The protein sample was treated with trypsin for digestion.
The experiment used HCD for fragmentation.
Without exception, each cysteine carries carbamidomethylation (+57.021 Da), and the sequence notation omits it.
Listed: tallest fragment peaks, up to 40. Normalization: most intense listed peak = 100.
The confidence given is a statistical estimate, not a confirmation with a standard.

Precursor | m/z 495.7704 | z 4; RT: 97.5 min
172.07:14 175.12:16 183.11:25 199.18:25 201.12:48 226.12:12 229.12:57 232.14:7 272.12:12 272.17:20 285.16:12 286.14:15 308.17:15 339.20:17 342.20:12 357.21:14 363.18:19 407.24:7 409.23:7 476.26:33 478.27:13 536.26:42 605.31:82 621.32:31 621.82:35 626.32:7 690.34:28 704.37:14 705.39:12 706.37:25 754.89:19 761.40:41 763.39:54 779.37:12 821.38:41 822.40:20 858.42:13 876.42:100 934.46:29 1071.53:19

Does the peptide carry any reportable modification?
No modification to report.

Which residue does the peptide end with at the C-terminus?
Arginine (R).

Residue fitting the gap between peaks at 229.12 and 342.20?
The two peaks differ by 113.08; this matches leucine or isoleucine (L/I), residue mass 113.08.

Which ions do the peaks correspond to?
172.07 [internal NG], 175.12 [y1+], 201.12 [a2+], 229.12 [b2+], 272.17 [y2+], 285.16 [internal ING], 308.17 [internal GIH], 342.20 [b3+], 409.23 [y3+], 536.26 [y9++], 621.32 [y11++], 621.82 [y11++ 13C], 690.34 [y6+], 706.37 [y13++], 754.89 [y14-NH3++], 763.39 [y14++], 821.38 [y7+], 934.46 [y8+], 1071.53 [y9+]

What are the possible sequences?
LDLINGIGIHLMGHSHPR (0.99)

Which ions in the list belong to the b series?
b2 and b3.

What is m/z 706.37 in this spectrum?
At m/z 706.37 the ion is y13++, which denotes the last 13 residues (GIGIHLMGHSHPR), charge 2+.

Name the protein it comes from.
Acetylornithine aminotransferase (AZI86_07345, A0A150WQS7, Bdellovibrio bacteriovorus), residues 86 to 103 (not unique: other genes encoding it, 1).

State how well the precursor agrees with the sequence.
m/z calculated: 495.7704. Resulting error: +0.1 ppm.